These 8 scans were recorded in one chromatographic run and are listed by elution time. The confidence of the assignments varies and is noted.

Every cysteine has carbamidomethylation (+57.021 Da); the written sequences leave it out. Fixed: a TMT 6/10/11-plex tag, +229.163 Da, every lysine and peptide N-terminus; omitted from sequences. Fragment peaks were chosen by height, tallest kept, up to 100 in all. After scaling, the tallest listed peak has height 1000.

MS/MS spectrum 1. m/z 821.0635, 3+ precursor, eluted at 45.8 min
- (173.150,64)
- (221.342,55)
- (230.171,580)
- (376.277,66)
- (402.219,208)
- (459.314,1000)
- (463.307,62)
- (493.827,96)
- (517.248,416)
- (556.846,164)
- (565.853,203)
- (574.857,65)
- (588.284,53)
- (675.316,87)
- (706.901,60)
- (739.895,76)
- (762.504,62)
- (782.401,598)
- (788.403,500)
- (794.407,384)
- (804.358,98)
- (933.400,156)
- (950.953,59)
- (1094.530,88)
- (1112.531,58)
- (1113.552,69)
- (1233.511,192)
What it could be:
1. GDDASEEGQN[Deamidated]GS[Phospho]SPKSK - 0.85
2. something else - 0.15
Ion assignments:
m/z 230.17: tag ion
m/z 376.28: y1
m/z 402.22: b2
m/z 459.31: y4^2
m/z 463.31: y2
m/z 493.83: y5-18^2
m/z 517.25: b3
m/z 565.85: y7-98^2
m/z 588.28: b4
m/z 675.32: b5
m/z 788.40: precursor-98^3
m/z 804.36: b6
m/z 933.40: b7
m/z 950.95: b15-98^2
m/z 1233.51: b10

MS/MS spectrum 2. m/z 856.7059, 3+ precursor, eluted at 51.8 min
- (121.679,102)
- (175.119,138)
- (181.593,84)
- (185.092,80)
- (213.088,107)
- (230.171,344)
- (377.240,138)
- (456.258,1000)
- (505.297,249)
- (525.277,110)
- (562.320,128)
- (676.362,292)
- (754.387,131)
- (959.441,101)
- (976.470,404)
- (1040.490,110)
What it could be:
1. FQGNANDPDQNGNNTQS[Phospho]PPSR via the M+1 peak - 0.75
2. FQGNANDPDQNGNN[Deamidated]T[Phospho]QSPPSR - 0.10
3. something else - 0.15
Ion assignments under the best match:
m/z 175.12: y1
m/z 185.09: int PS
m/z 213.09: int DP
m/z 230.17: tag ion
m/z 377.24: b1
m/z 456.26: y4
m/z 505.30: b2
m/z 525.28: y5-98
m/z 562.32: b3
m/z 676.36: b4
m/z 754.39: y7-98
m/z 959.44: b7-17
m/z 976.47: b7

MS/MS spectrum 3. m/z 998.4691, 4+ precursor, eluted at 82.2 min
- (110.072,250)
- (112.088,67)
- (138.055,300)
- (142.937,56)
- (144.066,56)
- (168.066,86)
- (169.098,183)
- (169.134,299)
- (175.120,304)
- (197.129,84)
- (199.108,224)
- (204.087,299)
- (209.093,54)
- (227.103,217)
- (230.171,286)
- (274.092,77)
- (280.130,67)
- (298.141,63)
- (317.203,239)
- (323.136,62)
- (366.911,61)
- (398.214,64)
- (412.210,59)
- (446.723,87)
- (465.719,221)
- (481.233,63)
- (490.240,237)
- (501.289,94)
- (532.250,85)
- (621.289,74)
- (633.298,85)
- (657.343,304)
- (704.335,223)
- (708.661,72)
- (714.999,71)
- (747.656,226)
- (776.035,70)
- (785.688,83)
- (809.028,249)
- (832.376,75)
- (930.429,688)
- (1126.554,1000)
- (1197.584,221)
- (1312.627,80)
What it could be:
1. SPSSS[Phospho]PSSSAPEPQHSEHNLAAVAQAPVPEATGGAGDR via the M+1 peak - 0.55
2. SPSS[Phospho]SPSSSAPEPQHSEHNLAAVAQAPVPEATGGAGDR via the M+1 peak - 0.20
3. something else - 0.25
Ion assignments under the best match:
m/z 110.07: immonium H
m/z 112.09: immonium R-17
m/z 169.10: int AP
m/z 169.13: int PV-28
m/z 175.12: y1
m/z 197.13: int PV
m/z 199.11: int PE-28
m/z 209.09: int PE-18
m/z 227.10: int PE
m/z 230.17: tag ion
m/z 280.13: int APE-18
m/z 298.14: int APE
m/z 317.20: b1
m/z 465.72: y10^2
m/z 501.29: b3
m/z 532.25: y6
m/z 633.30: y7
m/z 657.34: b5-98
m/z 704.34: y8
m/z 832.38: b22^3
m/z 930.43: y10
m/z 1126.55: y12
m/z 1197.58: y13
m/z 1312.63: b12-98

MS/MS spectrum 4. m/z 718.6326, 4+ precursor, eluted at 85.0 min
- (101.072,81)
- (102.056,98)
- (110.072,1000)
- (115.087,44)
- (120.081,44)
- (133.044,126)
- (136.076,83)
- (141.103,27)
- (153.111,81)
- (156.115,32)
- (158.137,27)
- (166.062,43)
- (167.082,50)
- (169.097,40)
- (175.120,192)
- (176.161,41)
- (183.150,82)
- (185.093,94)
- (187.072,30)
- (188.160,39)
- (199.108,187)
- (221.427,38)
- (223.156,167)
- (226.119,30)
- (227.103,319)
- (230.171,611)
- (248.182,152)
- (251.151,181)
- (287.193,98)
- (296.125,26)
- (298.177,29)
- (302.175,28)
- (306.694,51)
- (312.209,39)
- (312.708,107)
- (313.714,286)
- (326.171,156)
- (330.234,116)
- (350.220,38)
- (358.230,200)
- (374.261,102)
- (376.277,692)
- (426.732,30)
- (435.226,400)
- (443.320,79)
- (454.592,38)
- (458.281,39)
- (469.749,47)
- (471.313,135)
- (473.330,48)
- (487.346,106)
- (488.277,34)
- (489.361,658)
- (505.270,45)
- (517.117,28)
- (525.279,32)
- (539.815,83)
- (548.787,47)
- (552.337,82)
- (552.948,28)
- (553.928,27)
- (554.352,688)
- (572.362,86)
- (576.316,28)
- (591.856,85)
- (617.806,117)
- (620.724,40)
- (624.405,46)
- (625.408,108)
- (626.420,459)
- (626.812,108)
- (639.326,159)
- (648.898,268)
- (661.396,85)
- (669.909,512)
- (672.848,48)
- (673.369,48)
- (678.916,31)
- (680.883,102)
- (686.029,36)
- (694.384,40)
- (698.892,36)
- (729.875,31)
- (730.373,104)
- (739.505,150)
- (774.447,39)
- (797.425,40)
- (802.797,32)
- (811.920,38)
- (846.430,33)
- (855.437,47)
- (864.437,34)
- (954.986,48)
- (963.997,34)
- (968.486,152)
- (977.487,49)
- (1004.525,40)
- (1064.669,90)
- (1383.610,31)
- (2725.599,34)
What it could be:
1. GAITPPRSS[Phospho]PANTCSPEVIHLK via the M+1 peak - 0.60
2. GAIT[Phospho]PPRSSPANTCSPEVIHLK via the M+1 peak - 0.20
3. GAITPPRS[Phospho]SPANTCSPEVIHLK via the M+1 peak - 0.15
Ion assignments under the best match:
m/z 102.06: immonium E
m/z 110.07: immonium H
m/z 133.04: immonium C(cam)
m/z 141.10: int PA-28
m/z 167.08: int SP-18
m/z 169.10: int PA
m/z 185.09: int SP
m/z 199.11: int TP
m/z 223.16: int IH-28
m/z 227.10: int PE
m/z 230.17: tag ion
m/z 251.15: int IH
m/z 287.19: b1
m/z 313.71: y3^2
m/z 326.17: int PEV
m/z 330.23: a2
m/z 350.22: int VIH
m/z 358.23: b2
m/z 376.28: y1
m/z 443.32: a3
m/z 471.31: b3
m/z 489.36: y2
m/z 539.82: b9-98^2
m/z 554.35: b4-18
m/z 572.36: b4
m/z 576.32: int PEVIH
m/z 626.42: y3
m/z 672.85: b11^2
m/z 680.88: b12-98^2
m/z 729.88: b12^2
m/z 730.37: b12^2 isotope
m/z 739.51: y4
m/z 1064.67: y7

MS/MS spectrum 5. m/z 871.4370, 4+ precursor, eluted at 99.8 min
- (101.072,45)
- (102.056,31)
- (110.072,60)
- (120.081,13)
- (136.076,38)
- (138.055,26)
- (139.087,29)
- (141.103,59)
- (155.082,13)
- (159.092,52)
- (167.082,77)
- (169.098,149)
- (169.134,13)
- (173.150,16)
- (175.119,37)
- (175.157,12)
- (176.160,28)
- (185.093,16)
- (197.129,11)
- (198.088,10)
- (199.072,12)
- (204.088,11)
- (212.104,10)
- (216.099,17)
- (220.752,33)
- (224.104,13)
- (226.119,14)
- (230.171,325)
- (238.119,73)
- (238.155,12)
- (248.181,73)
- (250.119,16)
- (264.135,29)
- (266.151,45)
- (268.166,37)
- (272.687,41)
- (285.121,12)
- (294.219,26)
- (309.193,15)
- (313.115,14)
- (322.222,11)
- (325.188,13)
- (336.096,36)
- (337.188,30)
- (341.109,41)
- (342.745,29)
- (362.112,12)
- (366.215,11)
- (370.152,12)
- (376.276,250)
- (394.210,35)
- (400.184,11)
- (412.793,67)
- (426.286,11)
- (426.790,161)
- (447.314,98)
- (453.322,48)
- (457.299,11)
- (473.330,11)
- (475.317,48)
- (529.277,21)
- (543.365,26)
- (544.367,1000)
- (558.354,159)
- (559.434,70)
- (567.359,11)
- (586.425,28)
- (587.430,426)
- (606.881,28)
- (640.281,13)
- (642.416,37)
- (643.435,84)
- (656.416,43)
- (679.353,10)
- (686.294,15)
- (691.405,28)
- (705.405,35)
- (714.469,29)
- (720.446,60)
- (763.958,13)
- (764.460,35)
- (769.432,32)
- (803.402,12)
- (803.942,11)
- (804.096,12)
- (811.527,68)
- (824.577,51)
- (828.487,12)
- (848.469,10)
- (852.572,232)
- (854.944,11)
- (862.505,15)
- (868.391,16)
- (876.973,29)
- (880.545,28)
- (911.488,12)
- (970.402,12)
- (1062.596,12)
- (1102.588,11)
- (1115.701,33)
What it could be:
1. KPPAPPS[Phospho]PVQSQS[Phospho]PSTNWS[Phospho]PAVPAK - 0.70
2. KPPAPPS[Phospho]PVQS[Phospho]QSPSTNWS[Phospho]PAVPAK - 0.05
3. KPPAPPS[Phospho]PVQSQS[Phospho]PST[Phospho]NWSPAVPAK - 0.05
4. something else - 0.20
Ion assignments under the best match:
m/z 101.07: immonium Q
m/z 141.10: int PA-28
m/z 159.09: immonium W
m/z 167.08: int PS-18
m/z 169.10: int PA
m/z 169.13: int PV-28
m/z 185.09: int PS
m/z 197.13: int PV
m/z 198.09: int QS-18
m/z 216.10: int QS
m/z 230.17: tag ion
m/z 266.15: int PPA
m/z 268.17: int PAV
m/z 272.69: y3^2
m/z 294.22: b1^2
m/z 322.22: y4^2
m/z 325.19: int PVQ
m/z 336.10: int S[Phospho]PA
m/z 342.75: b2^2
m/z 362.11: int PPS[Phospho]
m/z 376.28: y1
m/z 400.18: int PSTN
m/z 426.79: b4^2
m/z 447.31: y2
m/z 475.32: b5^2
m/z 544.37: y3
m/z 558.35: b7-98^2
m/z 559.43: a1
m/z 587.43: b1
m/z 606.88: b8-98^2
m/z 643.44: y4
m/z 656.42: b9-98^2
m/z 686.29: int PPS[Phospho]PVQ
m/z 705.41: b9^2
m/z 714.47: y5
m/z 720.45: b10-98^2
m/z 763.96: b11-98^2
m/z 769.43: b10^2
m/z 803.94: b11-18^2
m/z 811.53: y6
m/z 824.58: a4
m/z 852.57: b4
m/z 876.97: b12^2
m/z 880.55: y7-98
m/z 911.49: b13-98^2
m/z 1115.70: b7-98

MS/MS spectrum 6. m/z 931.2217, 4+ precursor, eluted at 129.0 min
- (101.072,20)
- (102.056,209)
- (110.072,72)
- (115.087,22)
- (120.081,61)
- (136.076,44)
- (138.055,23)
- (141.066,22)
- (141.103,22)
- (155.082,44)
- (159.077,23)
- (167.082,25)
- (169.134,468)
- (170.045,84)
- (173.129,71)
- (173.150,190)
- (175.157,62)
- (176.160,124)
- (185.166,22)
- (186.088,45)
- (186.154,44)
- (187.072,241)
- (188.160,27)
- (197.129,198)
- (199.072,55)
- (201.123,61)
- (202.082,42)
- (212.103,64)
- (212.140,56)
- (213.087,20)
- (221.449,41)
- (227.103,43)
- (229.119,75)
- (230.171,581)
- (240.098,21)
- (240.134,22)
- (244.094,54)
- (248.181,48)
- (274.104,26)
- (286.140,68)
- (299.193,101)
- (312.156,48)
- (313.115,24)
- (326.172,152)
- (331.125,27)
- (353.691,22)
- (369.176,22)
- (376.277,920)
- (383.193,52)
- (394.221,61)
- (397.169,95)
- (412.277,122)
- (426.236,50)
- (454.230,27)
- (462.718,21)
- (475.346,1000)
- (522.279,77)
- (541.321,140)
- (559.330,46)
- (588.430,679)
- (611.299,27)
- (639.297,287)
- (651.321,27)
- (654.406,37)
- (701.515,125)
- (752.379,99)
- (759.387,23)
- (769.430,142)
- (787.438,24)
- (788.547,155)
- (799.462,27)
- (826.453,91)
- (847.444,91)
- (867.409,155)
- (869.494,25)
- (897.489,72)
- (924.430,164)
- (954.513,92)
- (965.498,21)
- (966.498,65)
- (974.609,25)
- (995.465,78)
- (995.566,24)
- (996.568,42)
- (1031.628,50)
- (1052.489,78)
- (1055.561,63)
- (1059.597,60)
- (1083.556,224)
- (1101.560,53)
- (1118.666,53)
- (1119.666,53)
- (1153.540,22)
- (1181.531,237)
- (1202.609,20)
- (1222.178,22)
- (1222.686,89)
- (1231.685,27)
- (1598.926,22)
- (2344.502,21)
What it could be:
1. S[Phospho]LELN[Deamidated]GAGEPVEGAPRAS[Phospho]PGPGGLSGGESLLVK - 0.90
Ion assignments:
m/z 102.06: immonium E
m/z 155.08: int PG
m/z 159.08: int GE-28
m/z 169.13: int PV-28
m/z 173.13: int LS-28
m/z 186.09: int GAG
m/z 187.07: int GE
m/z 197.13: int PV
m/z 201.12: int LS
m/z 202.08: int SGG
m/z 212.10: int GPG
m/z 227.10: int EP
m/z 229.12: int LN[Deamidated]
m/z 230.17: tag ion
m/z 244.09: int N[Deamidated]GA
m/z 274.10: int GES
m/z 286.14: int LN[Deamidated]G
m/z 326.17: int EPV
m/z 331.13: int SGGE
m/z 369.18: a1
m/z 376.28: y1
m/z 383.19: int GEPV
m/z 397.17: b1
m/z 412.28: b2-98
m/z 454.23: int PVEGA
m/z 475.35: y2
m/z 541.32: b3-98
m/z 588.43: y3
m/z 611.30: a3
m/z 639.30: b3
m/z 654.41: b4-98
m/z 701.52: y4
m/z 752.38: b4
m/z 769.43: b5-98
m/z 788.55: y5
m/z 826.45: b6-98
m/z 867.41: b5
m/z 897.49: b7-98
m/z 924.43: b6
m/z 954.51: b8-98
m/z 974.61: y7
m/z 995.47: b7
m/z 995.57: y19-98^2
m/z 1031.63: y8
m/z 1052.49: b8
m/z 1059.60: y21-98^2
m/z 1083.56: b9-98
m/z 1118.67: y9
m/z 1119.67: y9 isotope
m/z 1153.54: a9
m/z 1181.53: b9
m/z 1222.18: y24-98^2

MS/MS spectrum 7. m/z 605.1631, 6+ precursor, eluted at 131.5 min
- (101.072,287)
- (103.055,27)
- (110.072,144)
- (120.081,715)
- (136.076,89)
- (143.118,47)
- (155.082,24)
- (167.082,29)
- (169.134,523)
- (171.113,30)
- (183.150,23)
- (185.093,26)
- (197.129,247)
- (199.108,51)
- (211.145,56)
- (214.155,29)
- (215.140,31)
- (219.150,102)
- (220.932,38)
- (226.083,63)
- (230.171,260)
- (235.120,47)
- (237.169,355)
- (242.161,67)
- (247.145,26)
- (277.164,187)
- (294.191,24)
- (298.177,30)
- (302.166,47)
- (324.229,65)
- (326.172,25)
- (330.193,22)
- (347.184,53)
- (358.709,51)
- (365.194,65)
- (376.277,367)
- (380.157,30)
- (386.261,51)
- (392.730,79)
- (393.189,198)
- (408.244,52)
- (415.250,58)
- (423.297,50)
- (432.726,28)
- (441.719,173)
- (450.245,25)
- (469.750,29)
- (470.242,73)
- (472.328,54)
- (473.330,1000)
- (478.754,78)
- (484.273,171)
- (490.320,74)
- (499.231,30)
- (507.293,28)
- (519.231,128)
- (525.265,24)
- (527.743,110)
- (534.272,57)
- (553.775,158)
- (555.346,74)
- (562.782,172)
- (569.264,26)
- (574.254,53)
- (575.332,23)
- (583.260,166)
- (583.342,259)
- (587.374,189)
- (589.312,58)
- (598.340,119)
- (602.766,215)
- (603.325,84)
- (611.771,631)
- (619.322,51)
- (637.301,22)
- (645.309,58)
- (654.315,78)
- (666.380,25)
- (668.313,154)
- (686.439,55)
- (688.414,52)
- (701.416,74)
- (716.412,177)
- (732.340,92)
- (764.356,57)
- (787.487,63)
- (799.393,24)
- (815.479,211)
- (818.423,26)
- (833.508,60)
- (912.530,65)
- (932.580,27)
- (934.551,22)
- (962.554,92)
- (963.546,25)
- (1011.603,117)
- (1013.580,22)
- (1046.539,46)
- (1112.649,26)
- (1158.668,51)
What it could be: no confident match

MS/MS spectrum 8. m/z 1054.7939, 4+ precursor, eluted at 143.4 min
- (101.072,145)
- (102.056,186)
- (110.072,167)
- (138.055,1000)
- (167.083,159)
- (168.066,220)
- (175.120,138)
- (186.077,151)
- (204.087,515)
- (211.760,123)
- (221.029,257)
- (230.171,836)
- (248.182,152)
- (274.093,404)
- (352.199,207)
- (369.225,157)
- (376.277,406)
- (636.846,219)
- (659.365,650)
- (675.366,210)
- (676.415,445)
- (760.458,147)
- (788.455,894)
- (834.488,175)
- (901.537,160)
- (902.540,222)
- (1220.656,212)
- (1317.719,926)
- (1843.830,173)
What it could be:
1. GFGPSILQNETY[Phospho]GAILSGSPPSSQSIPPSTTSAPPLPPR via the M+1 peak - 0.25
2. GFGPSILQNETYGAILSGS[Phospho]PPSSQSIPPSTTSAPPLPPR via the M+1 peak - 0.15
3. something else - 0.60
Ion assignments under the best match:
m/z 101.07: immonium Q
m/z 102.06: immonium E
m/z 175.12: y1
m/z 230.17: tag ion
m/z 352.20: y3-17
m/z 369.23: y3
m/z 659.37: y13^2
m/z 675.37: b5
m/z 676.42: y6
m/z 760.46: a6
m/z 788.46: b6
m/z 834.49: y8
m/z 901.54: b7
m/z 902.54: b7 isotope
m/z 1220.66: y12
m/z 1317.72: y13

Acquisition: Sample species: Mus musculus. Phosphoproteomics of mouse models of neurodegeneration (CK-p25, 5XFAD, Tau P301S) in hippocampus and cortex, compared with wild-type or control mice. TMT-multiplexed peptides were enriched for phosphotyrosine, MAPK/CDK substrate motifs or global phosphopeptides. Sample details: method: TMT labelled, phosphopeptide enrichment, LC-MS/MS. Digested with trypsin. These are HCD spectra.